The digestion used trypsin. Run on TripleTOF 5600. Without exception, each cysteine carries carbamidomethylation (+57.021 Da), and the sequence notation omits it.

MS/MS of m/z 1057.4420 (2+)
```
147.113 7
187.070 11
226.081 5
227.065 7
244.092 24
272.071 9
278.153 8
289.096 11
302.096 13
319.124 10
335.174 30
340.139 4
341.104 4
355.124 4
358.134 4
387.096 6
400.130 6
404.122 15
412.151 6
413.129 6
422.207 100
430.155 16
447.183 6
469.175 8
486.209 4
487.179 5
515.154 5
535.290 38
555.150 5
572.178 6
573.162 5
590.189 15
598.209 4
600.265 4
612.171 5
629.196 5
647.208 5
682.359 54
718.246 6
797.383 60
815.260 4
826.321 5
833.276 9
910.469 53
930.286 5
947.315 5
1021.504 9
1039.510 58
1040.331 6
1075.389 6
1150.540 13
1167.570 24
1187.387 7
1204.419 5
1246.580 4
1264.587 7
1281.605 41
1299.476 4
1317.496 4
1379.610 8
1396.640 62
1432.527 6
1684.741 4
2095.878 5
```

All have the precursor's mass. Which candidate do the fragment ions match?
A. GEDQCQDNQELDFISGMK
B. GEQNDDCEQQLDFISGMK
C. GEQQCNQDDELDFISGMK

A, GEDQCQDNQELDFISGMK.

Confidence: very high
Fragment assignments: 147.113 (y1), 187.070 (b2), 244.092 (DQ internal), 278.153 (y2), 289.096 (QC internal), 302.096 (b3), 335.174 (y3), 358.134 (QDN internal), 404.122 (DQC internal), 413.129 (b4-NH3), 422.207 (y4), 430.155 (b4), 487.179 (DNQE internal), 535.290 (y5), 572.178 (b5-H2O), 573.162 (b5-NH3), 590.189 (b5), 682.359 (y6), 718.246 (b6), 797.383 (y7), 815.260 (b7-H2O), 833.276 (b7), 910.469 (y8), 930.286 (b8-NH3), 947.315 (b8), 1021.504 (y9-H2O), 1039.510 (y9), 1150.540 (y10-NH3), 1167.570 (y10), 1187.387 (b10-NH3), 1204.419 (b10), 1264.587 (y11-NH3), 1281.605 (y11), 1317.496 (b11), 1379.610 (y12-NH3), 1396.640 (y12), 1432.527 (b12), 1684.741 (y14)